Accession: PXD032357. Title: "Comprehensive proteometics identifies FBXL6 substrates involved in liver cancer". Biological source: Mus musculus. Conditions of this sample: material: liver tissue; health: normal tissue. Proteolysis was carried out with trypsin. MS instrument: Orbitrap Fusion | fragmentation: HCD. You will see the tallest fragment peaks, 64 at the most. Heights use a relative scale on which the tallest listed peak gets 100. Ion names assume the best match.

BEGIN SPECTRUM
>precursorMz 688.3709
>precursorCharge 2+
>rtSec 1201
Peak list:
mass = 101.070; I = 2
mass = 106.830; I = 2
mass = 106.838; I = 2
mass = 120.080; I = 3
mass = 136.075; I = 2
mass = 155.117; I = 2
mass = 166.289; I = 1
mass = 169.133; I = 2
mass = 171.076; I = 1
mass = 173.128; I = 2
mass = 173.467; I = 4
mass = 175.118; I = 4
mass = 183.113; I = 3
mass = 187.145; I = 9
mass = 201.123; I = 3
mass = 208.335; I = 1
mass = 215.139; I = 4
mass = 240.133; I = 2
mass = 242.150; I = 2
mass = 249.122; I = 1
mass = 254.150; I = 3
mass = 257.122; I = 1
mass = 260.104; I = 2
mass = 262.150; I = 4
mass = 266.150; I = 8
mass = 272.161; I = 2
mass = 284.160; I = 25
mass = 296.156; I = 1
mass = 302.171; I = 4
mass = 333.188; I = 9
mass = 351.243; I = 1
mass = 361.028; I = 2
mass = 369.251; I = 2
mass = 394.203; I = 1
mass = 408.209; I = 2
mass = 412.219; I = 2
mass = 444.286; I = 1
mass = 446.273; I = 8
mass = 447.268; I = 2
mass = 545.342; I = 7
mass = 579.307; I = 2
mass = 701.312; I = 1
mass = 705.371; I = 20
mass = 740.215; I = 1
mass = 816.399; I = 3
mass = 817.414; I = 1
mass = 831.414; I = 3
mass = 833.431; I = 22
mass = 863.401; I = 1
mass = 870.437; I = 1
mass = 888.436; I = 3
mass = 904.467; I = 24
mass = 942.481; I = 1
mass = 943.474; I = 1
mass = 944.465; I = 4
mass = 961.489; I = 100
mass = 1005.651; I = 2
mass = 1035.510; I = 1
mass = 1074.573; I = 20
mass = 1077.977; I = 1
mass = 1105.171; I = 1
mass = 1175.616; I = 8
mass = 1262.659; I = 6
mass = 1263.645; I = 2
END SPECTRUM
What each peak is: y(1) +R at 175.12, y(2) +S at 262.15, y(3) +A at 333.19, y(4) +I at 446.27, y(5) +V at 545.34, y(6) +C[Carbamidomethyl] at 705.37, y(7) +Q at 833.43, y(8) +A at 904.47, y(9) +G at 961.49, y(10) +L at 1074.57, y(11) +T at 1175.62, y(12) +S at 1262.66, b(2) +LS at 201.12, b(3) +T at 302.17, y(7)-NH3 at 816.40, y(7)-H2O++ at 408.21, y(9)-H2O at 943.47, y(9)-NH3 at 944.47, y(11)-H2O++ at 579.31, b(2)-H2O at 183.11, b(3)-H2O at 284.16, a(2) at 173.13, int TL-CO at 187.15, int TL at 215.14, int LGA at 242.15, int TLG-H2O at 254.15, int C[Carbamidomethyl]V at 260.10, int TLG at 272.16, immonium Q at 101.07
Putative IDs:
1. LSTLGAQC[Carbamidomethyl]VIASR [99%]
Monoisotopic mass: 1374.7289 Da
Precursor mass error: -1.2 ppm
Explained intensity: 81%
Cleavages seen: 12 of 12
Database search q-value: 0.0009
Taxon: Mus musculus
Specificity: one end was not made by the enzyme
Residues the ladder does not order: none